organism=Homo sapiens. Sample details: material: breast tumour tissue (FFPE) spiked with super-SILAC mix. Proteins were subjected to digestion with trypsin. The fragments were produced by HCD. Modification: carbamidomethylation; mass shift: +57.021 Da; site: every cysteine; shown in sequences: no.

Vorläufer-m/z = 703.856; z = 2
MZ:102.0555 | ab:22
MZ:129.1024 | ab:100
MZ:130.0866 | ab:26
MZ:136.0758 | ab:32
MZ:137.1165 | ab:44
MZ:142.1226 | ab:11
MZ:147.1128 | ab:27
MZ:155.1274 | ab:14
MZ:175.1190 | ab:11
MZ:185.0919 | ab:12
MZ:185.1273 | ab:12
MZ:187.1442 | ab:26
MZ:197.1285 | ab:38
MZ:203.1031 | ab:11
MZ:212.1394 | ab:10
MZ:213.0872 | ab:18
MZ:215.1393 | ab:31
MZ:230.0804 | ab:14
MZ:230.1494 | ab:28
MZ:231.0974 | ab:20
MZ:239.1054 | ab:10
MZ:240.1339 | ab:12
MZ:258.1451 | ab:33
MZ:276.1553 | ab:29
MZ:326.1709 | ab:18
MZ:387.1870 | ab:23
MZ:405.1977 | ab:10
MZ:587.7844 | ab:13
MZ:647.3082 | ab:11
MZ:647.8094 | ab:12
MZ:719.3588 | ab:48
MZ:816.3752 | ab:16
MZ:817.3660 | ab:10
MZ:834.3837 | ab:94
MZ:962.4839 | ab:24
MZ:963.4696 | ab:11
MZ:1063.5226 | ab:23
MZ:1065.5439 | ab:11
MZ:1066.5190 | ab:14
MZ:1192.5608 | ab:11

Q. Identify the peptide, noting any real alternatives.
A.
#1 LTETKDGSGLEEK (high, 99%)

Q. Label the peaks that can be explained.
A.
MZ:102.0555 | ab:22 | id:E immonium
MZ:129.1024 | ab:100 | id:y1-H2O
MZ:130.0866 | ab:26 | id:y1-NH3
MZ:136.0758 | ab:32 | id:?
MZ:137.1165 | ab:44 | id:?
MZ:142.1226 | ab:11 | id:?
MZ:147.1128 | ab:27 | id:y1
MZ:155.1274 | ab:14 | id:?
MZ:175.1190 | ab:11 | id:?
MZ:185.0919 | ab:12 | id:?
MZ:185.1273 | ab:12 | id:?
MZ:187.1442 | ab:26 | id:a2
MZ:197.1285 | ab:38 | id:b2-H2O
MZ:203.1031 | ab:11 | id:int. TE-CO
MZ:212.1394 | ab:10 | id:int. TK-H2O
MZ:213.0872 | ab:18 | id:int. TE-H2O
MZ:215.1393 | ab:31 | id:b2
MZ:230.0804 | ab:14 | id:?
MZ:230.1494 | ab:28 | id:int. TK
MZ:231.0974 | ab:20 | id:int. TE
MZ:239.1054 | ab:10 | id:?
MZ:240.1339 | ab:12 | id:?
MZ:258.1451 | ab:33 | id:y2-H2O
MZ:276.1553 | ab:29 | id:y2
MZ:326.1709 | ab:18 | id:b3-H2O
MZ:387.1870 | ab:23 | id:y3-H2O
MZ:405.1977 | ab:10 | id:y3
MZ:587.7844 | ab:13 | id:y11-H2O 2+
MZ:647.3082 | ab:11 | id:y12 2+
MZ:647.8094 | ab:12 | id:y12 2+ isotope
MZ:719.3588 | ab:48 | id:y7
MZ:816.3752 | ab:16 | id:y8-H2O
MZ:817.3660 | ab:10 | id:y8-NH3
MZ:834.3837 | ab:94 | id:y8
MZ:962.4839 | ab:24 | id:y9
MZ:963.4696 | ab:11 | id:?
MZ:1063.5226 | ab:23 | id:y10
MZ:1065.5439 | ab:11 | id:?
MZ:1066.5190 | ab:14 | id:?
MZ:1192.5608 | ab:11 | id:y11

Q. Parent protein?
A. Nuclear autoantigenic sperm protein (NASP, P49321), residues 401 to 413.

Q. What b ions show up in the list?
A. b2.